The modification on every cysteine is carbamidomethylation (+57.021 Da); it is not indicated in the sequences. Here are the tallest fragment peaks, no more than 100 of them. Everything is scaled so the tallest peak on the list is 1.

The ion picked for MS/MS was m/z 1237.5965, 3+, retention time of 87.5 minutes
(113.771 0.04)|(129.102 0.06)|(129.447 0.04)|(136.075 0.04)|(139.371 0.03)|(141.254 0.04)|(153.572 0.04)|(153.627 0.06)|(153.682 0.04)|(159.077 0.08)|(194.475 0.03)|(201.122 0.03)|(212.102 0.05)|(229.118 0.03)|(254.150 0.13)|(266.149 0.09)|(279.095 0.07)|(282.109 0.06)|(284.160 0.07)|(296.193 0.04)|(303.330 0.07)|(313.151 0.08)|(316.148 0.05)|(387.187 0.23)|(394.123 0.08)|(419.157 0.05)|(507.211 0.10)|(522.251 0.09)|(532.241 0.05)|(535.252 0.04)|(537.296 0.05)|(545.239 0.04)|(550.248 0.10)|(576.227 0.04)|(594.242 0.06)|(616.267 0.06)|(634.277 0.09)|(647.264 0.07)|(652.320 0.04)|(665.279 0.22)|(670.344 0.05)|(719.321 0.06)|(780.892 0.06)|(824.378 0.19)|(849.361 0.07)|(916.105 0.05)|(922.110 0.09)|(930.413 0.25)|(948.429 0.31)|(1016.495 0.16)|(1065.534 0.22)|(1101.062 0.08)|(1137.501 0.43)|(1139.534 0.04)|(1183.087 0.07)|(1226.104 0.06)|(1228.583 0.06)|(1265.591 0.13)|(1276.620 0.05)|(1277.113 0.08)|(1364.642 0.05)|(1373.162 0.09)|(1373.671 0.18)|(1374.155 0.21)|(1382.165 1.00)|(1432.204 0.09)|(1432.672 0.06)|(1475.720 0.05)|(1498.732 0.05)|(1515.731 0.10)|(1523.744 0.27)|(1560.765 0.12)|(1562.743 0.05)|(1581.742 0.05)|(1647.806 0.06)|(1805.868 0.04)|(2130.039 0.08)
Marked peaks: 522.251 y5, 824.378 y8 +NTS, 1137.501 y11 +PTD, 1265.591 y12 +K, 1364.642 y13 +V, 1560.765 y15 +PV, 780.892 y15²⁺, 1647.806 y16 +S, 1805.868 y18 +SA, 2130.039 y21 +PVQ, 1065.534 y21²⁺, 1101.062 y22²⁺ +A, 1226.104 y24²⁺ +SY, 1276.620 y25²⁺ +T, 1382.165 y27²⁺ +PN, 1523.744 y30²⁺ +PSV, 159.077 b2 +AS, 387.187 b4 +LD, 550.248 b5 +Y, 665.279 b6 +D, 849.361 b8 +PS, 948.429 b9 +V, 129.102 y1-H2O, 1373.162 y27-H2O²⁺, 1373.671 y27-NH3²⁺, 254.150 b3-H2O, 532.241 b5-H2O, 647.264 b6-H2O, 930.413 b9-H2O, 201.122 internal SL, 212.102 internal PN, 229.118 internal LD, 266.149 internal PSV-H2O, 279.095 internal DY, 284.160 internal PSV, 313.151 internal PNT, 316.148 internal SLD, 394.123 internal DYD, 634.277 internal PNTSYA, 136.075 Imm-Y, 1277.113 y25²⁺ 13C
Peptide call: ASLDYDPSVPNTSYAPVQSASPVVKPTDNTSSSSNK
Probability: 99%
Modified residues: none
Theoretical neutral mass: 3709.7595 Da
Mass error: +2.2 ppm
Bonds covered: 18 of 35
Precursor neutral mass: 3709.768 Da
Order taken from the database: A1-S2, L3-D4, P7-S8, P10-N11, S13-Y14, P16-Q18, S19-A20, P22-V23, P26-D28, N29-S31, S32-K36

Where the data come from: The enzyme used for digestion was trypsin. The fragmentation method was HCD.